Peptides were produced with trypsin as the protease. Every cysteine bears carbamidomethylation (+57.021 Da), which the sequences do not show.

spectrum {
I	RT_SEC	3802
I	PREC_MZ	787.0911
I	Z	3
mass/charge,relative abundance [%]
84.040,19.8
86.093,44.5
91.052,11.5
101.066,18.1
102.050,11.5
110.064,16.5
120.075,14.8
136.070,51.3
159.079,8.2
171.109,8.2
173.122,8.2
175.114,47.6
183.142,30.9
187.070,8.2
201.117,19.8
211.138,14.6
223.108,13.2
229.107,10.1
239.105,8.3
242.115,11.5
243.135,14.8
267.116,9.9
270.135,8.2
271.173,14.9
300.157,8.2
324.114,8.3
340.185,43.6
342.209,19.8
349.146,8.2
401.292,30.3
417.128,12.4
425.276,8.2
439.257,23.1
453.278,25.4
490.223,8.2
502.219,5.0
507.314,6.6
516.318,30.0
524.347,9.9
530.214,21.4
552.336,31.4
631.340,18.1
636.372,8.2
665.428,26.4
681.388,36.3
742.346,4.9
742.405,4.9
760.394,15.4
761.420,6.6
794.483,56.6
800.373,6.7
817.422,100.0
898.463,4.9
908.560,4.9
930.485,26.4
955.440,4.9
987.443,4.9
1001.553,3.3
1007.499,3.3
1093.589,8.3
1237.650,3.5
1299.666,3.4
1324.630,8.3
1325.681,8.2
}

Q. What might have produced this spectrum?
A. IPLEVLEIQSGSYLGEDDIIR, near certain

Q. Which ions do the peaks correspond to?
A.
mz,ion
817.422,y7
794.483,b7
175.114,y1
86.093,a1
340.185,int PLE
681.388,int PLEVLE
552.336,b5
401.292,y3
516.318,y4
665.428,b6
930.485,y8
453.278,b4
439.257,int PLEV
342.209,int LEV
631.340,y5
760.394,y6
271.173,y2-17
243.135,int LE
211.138,b2
417.128,int GEDD
524.347,a5
1093.589,y9
1324.630,y12
159.079,int GE-28
187.070,int GE
300.157,int LGE
425.276,a4
800.373,y7-17
742.346,y6-18
1237.650,y11